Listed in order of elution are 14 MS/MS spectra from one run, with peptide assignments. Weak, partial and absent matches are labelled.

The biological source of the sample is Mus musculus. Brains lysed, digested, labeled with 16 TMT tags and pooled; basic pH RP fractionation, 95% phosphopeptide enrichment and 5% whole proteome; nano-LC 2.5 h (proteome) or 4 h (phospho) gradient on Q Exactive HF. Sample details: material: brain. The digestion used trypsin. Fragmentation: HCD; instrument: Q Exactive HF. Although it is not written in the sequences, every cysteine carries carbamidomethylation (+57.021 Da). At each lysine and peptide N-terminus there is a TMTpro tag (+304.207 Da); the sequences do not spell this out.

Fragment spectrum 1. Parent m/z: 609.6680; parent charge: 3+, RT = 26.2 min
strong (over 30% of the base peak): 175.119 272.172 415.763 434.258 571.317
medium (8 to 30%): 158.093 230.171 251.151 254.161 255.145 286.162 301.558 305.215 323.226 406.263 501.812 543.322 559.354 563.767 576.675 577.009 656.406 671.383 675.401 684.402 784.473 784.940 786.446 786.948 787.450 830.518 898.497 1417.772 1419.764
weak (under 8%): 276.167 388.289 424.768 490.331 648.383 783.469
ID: EHLVDGKS(ph)PR as its M+1 isotope (confidence 99%)
Formula: C64[13C]14H131N18[15N]4O25P; Species: Mus musculus
Fragment annotation: 158.09 y1-NH3, 175.12 y1, 251.15 int. HL, 254.16 y2-H2O, 255.15 y2-NH3, 272.17 y2, 286.16 b2(2+), 305.22 intact tag, 406.26 a1, 415.76 y5-H3PO4(2+), 434.26 b1, 490.33 int. GK, 543.32 a2, 571.32 b2, 576.68 precursor-H3PO4(3+), 577.01 precursor-H3PO4(3+) isotope, 656.41 a3, 684.40 b3, 783.47 b4, 784.47 b4 isotope, 830.52 y5-H3PO4, 898.50 b5

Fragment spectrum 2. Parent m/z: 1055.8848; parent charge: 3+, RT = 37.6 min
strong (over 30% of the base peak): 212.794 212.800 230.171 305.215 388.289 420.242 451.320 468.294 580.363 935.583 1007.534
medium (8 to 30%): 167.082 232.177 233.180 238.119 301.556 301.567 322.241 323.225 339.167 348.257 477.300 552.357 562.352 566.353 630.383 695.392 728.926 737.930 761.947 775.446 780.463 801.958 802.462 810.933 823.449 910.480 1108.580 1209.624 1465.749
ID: DKT(ph)PVQSQQPSATTPSGADEK as its M+1 isotope (confidence 99%)
Formula: C113[13C]21H222N29[15N]6O49P; Species: Mus musculus
Fragment annotation: 305.22 intact tag, 420.24 b1, 451.32 y1, 468.29 b3-H3PO4(2+), 562.35 y2-H2O, 566.35 b5-H3PO4(2+), 580.36 y2, 630.38 b6-H3PO4(2+), 695.39 y3, 737.93 b8-H3PO4(2+), 801.96 b9-H3PO4(2+), 802.46 b9-H3PO4(2+) isotope, 823.45 y5, 910.48 y6, 935.58 b3-H3PO4, 1007.53 y7, 1108.58 y8, 1209.62 y9

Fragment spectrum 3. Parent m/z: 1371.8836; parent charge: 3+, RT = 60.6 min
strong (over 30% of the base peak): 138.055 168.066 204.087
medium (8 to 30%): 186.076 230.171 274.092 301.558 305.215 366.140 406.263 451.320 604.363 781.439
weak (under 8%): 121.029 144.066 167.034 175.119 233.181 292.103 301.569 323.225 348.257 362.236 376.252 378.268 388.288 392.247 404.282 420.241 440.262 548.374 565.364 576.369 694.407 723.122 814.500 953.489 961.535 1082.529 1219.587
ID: TPTPLM(ox)ANDS(ph)TET(ph)S(ph)EAGEEEEDHEGDSENK (confidence 25%) / TPTPLM(ox)ANDS(ph)T(ph)ETS(ph)EAGEEEEDHEGDSENK (confidence 25%) / TPTPLM(ox)ANDS(ph)T(ph)ET(ph)SEAGEEEEDHEGDSENK (confidence 20%) / TPTPLM(ox)ANDST(ph)ET(ph)S(ph)EAGEEEEDHEGDSENK (confidence 15%) / none of these (confidence 15%)
Fragment annotation (first sequence): 305.22 intact tag, 378.27 a1, 406.26 b1, 451.32 y1, 565.36 y2, 576.37 a3, 604.36 b3, 694.41 y3, 781.44 y4, 814.50 b5, 953.49 y6, 961.54 b6, 1082.53 y7, 1219.59 y8

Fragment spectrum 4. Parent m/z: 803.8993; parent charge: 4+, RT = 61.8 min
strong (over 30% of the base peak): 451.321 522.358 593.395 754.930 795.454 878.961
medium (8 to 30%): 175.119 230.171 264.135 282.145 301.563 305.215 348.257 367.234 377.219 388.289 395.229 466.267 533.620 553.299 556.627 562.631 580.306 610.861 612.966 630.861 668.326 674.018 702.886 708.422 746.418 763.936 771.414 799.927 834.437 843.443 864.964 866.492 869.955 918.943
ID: GKIS(ph)EDS(ph)N(deam)HGSAPPSLASDAAK (confidence 60%) / GKIS(ph)EDS(ph)NHGSAPPSLASDAAK as its M+1 isotope (confidence 15%) / GKIS(ph)EDSNHGS(ph)APPSLASDAAK as its M+1 isotope (confidence 15%) / none of these (confidence 10%)
Fragment annotation (first sequence): 264.14 int. PPS-H2O, 282.15 int. PPS, 305.22 intact tag, 395.23 int. PPSL, 451.32 y1, 466.27 int. PPSLA, 522.36 y2, 553.30 int. PPSLAS, 593.40 y3, 610.86 b6-H3PO4(2+), 630.86 y10(2+), 708.42 y4, 795.45 y5, 866.49 y6

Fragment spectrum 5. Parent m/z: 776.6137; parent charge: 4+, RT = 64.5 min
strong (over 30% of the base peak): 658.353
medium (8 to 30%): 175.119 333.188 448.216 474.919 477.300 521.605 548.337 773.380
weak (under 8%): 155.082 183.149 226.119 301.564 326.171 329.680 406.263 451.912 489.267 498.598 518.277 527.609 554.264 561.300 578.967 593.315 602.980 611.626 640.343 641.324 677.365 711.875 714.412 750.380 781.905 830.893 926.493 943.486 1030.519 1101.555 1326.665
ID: TAAPS(ph)PDRRDSAS(ph)PGAASGLDPLDSAR as its M+1 isotope (confidence 80%) / TAAPS(ph)PDRRDS(ph)ASPGAASGLDPLDSAR as its M+1 isotope (confidence 20%)
Species: Mus musculus
Fragment annotation (first sequence): 155.08 int. PG, 175.12 y1, 226.12 int. PGA, 326.17 int. LDP, 329.68 y6(2+), 333.19 y3, 406.26 b1, 448.22 y4, 477.30 b2, 548.34 b3, 561.30 y5, 640.34 y6-H2O, 641.32 y6-NH3, 658.35 y6, 677.37 b10-H3PO4(2+), 714.41 b5-H3PO4, 773.38 y7, 926.49 b7-H3PO4, 943.49 y9, 1030.52 y10, 1101.56 y11, 1326.67 y14

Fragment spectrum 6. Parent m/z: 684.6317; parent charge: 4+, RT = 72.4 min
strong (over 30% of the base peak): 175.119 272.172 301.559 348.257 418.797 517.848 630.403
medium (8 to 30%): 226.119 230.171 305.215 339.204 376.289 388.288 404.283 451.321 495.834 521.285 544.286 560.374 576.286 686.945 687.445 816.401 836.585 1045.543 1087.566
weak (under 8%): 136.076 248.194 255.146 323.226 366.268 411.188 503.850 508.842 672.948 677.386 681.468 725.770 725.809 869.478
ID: VKPTPQLLPPTDRPM(ox)S(ph)PR as its M+1 isotope (confidence 85%) / none of these (confidence 15%)
Formula: C106[13C]14H203N28[15N]4O35PS; Species: Mus musculus
Fragment annotation: 175.12 y1, 226.12 int. PQ, 255.15 y2-NH3, 272.17 y2, 305.22 intact tag, 339.20 int. PQL, 376.29 a1, 404.28 b1, 411.19 int. PPTD, 418.80 b2(2+), 508.84 b4-H2O(2+), 517.85 b4(2+), 576.29 y10-H3PO4(2+), 630.40 b6(2+), 686.95 b7(2+), 687.45 b7(2+) isotope, 836.59 b2

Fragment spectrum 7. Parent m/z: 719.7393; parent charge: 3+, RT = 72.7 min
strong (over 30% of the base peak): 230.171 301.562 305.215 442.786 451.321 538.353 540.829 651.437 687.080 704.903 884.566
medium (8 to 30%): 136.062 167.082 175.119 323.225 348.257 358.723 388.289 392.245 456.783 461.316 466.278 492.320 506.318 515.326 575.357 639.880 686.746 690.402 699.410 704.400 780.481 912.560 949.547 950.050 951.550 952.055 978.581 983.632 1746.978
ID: RAPSPVVS(ph)PTELSK as its M+1 isotope (confidence 99%)
Formula: C80[13C]14H161N20[15N]4O30P; Species: Mus musculus
Fragment annotation: 305.22 intact tag, 358.72 b4(2+), 451.32 y1, 456.78 b6(2+), 461.32 b1, 506.32 b7(2+), 515.33 b2-NH3, 538.35 y2, 540.83 b8-H3PO4(2+), 639.88 b10-H3PO4(2+), 651.44 y3, 686.75 precursor-H3PO4(3+), 687.08 precursor-H3PO4(3+) isotope, 699.41 b4-NH3, 704.40 b11-H3PO4(2+), 704.90 b11-H3PO4(2+) isotope, 780.48 y4, 884.57 a6, 912.56 b6, 978.58 y6

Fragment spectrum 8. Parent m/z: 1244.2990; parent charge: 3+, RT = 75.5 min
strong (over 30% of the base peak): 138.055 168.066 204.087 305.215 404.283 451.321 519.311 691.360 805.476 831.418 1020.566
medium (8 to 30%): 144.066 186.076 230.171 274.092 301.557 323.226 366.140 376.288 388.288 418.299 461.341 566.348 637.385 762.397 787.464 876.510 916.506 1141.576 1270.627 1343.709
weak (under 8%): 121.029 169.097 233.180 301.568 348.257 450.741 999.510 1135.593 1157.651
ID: VN(deam)GDAS(ph)PAAAEPGAKEELQANGSAPAADK as its M+1 isotope (confidence 90%)
Formula: C137[13C]21H257N36[15N]6O58P; Species: Mus musculus
Fragment annotation: 169.10 int. PA, 305.22 intact tag, 376.29 a1, 404.28 b1, 451.32 y1, 519.31 b2, 566.35 y2, 637.39 y3, 691.36 b4, 762.40 b5, 787.46 y5-H2O, 805.48 y5, 831.42 b6-H3PO4, 876.51 y6, 916.51 int. PGAKEE, 999.51 b8-H3PO4, 1020.57 y8, 1141.58 b10-H3PO4, 1270.63 b11-H3PO4, 1343.71 y22-H2O(2+)

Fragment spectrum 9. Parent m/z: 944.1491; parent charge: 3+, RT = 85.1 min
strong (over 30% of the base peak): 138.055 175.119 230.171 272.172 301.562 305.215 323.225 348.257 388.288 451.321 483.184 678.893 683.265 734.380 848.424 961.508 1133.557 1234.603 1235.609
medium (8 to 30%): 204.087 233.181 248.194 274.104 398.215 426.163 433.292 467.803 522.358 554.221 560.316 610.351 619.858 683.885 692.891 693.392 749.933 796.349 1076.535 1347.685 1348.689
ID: KQS(ph)ESSFITGDINSSASLNR as its M+1 isotope (confidence 80%) / KQSES(ph)SFITGDINSSASLNR as its M+1 isotope (confidence 10%) / KQSESS(ph)FITGDINSSASLNR as its M+1 isotope (confidence 10%)
Species: Mus musculus
Fragment annotation (first sequence): 175.12 y1, 274.10 int. TGD, 305.22 intact tag, 433.29 b2(2+), 467.80 b3-H3PO4(2+), 560.32 y5, 692.89 b7-H3PO4(2+), 693.39 b7-H3PO4(2+) isotope, 734.38 y7, 848.42 y8, 961.51 y9, 1076.54 y10, 1133.56 y11, 1234.60 y12, 1235.61 y12 isotope, 1347.69 y13, 1348.69 y13 isotope

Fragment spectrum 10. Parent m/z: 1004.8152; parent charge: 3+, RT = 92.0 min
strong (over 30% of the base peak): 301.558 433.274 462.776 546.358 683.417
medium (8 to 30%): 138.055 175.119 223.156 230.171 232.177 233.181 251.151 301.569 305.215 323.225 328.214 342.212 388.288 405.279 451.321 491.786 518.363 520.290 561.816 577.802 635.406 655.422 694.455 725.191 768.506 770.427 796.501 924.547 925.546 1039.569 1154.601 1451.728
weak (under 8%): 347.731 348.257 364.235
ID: TLTM(ox)QPAYQPEYLY(ph)TGGFDFLR as its M+1 isotope (confidence 15%) / TLTM(ox)QPAYQPEY(ph)LYTGGFDFLR as its M+1 isotope (confidence 10%) / TLTM(ox)QPAY(ph)QPEYLYTGGFDFLR as its M+1 isotope (confidence 5%) / none of these (confidence 70%)
Fragment annotation (first sequence): 175.12 y1, 305.22 intact tag, 1451.73 b10

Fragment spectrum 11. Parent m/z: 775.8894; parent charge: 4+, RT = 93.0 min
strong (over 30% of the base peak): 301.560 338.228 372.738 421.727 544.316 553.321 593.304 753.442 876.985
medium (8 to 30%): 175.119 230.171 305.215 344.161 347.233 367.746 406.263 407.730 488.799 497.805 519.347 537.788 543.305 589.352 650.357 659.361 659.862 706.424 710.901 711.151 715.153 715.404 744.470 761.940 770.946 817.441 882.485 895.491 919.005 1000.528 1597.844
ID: TIRS(ph)PYT(ph)PDEPKEPIWVM(ox)R as its M+1 isotope (confidence 85%) / none of these (confidence 15%)
Formula: C121[13C]14H215N29[15N]4O43P2S; Species: Mus musculus
Fragment annotation: 175.12 y1, 305.22 intact tag, 338.23 b3(2+), 372.74 b4-H3PO4(2+), 406.26 b1, 421.73 b4(2+), 519.35 b2, 543.31 y4-CH4SO, 593.30 b7-H3PO4(2+), 744.47 b4-H3PO4, 753.44 y6-CH4SO, 817.44 y6, 882.49 y7-CH4SO, 1000.53 int. PDEPKE

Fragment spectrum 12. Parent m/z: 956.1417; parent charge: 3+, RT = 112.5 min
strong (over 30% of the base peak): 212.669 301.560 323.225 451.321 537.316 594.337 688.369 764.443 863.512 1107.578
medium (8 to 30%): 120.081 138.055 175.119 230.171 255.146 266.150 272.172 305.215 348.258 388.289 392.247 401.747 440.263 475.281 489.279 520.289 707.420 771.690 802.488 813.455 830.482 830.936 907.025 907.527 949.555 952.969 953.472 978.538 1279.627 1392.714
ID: RNSPAFLS(ph)TDLGDEDVGLGPPAPR as its M+1 isotope (confidence 55%) / RNSPAFLST(ph)DLGDEDVGLGPPAPR as its M+1 isotope (confidence 40%)
Species: Mus musculus
Fragment annotation (first sequence): 120.08 immonium F, 175.12 y1, 255.15 y2-NH3, 266.15 int. PPA, 272.17 y2, 305.22 intact tag, 440.26 y4, 489.28 b6(2+), 520.29 y5-NH3, 537.32 y5, 594.34 y6, 688.37 b10-H3PO4(2+), 707.42 y7, 764.44 y8, 802.49 a5, 813.46 b5-NH3, 830.48 b5, 830.94 b13-H3PO4(2+), 863.51 y9, 952.97 b15-H3PO4(2+), 953.47 b15-H3PO4(2+) isotope, 978.54 y10, 1107.58 y11, 1279.63 y13, 1392.71 y14

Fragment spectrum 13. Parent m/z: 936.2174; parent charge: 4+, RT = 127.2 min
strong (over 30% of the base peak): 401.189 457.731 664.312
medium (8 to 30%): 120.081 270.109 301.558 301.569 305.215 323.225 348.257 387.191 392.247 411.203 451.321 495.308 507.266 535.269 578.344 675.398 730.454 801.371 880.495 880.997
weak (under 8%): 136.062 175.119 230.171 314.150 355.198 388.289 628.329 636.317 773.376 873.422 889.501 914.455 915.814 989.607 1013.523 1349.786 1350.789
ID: DDEHIVLEPGDLFPPFS(ph)PPPS(ph)PRGEVK as its M+2 isotope (confidence 90%)
Formula: C152[13C]14H255N35[15N]4O54P2; Species: Mus musculus
Fragment annotation: 120.08 immonium F, 270.11 int. PGD, 305.22 intact tag, 392.25 a1, 401.19 b4(2+), 451.32 y1, 457.73 b5(2+), 495.31 y6(2+), 507.27 b6(2+), 535.27 b2, 578.34 y8-H3PO4(2+), 628.33 b8(2+), 636.32 a3, 664.31 b3, 675.40 y10-H3PO4(2+), 773.38 a4, 801.37 b4, 914.46 b5, 989.61 y6, 1013.52 b6, 1349.79 y10-H3PO4, 1350.79 y10-H3PO4 isotope

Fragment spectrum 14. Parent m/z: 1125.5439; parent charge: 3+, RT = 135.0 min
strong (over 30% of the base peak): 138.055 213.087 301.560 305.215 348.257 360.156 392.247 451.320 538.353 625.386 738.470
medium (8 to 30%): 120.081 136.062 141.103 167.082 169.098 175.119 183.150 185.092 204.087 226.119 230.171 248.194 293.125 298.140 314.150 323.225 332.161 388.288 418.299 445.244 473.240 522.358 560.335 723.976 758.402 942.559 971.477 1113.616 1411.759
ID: SPAS(ph)ES(ph)GSPLLPDFLPAEN(deam)GGFLSSK as its M+1 isotope (confidence 40%) / SPAS(ph)ESGS(ph)PLLPDFLPAENGGFLSSK as its M+2 isotope (confidence 30%) / SPASES(ph)GS(ph)PLLPDFLPAENGGFLSSK as its M+2 isotope (confidence 15%) / none of these (confidence 15%)
Species: Mus musculus
Fragment annotation (first sequence): 120.08 immonium F, 298.14 int. PAE, 305.22 intact tag, 360.16 int. PDF, 392.25 b1, 451.32 y1, 473.24 int. LPDF, 538.35 y2, 560.34 b3, 625.39 y3, 738.47 y4, 758.40 b5-H3PO4, 942.56 y6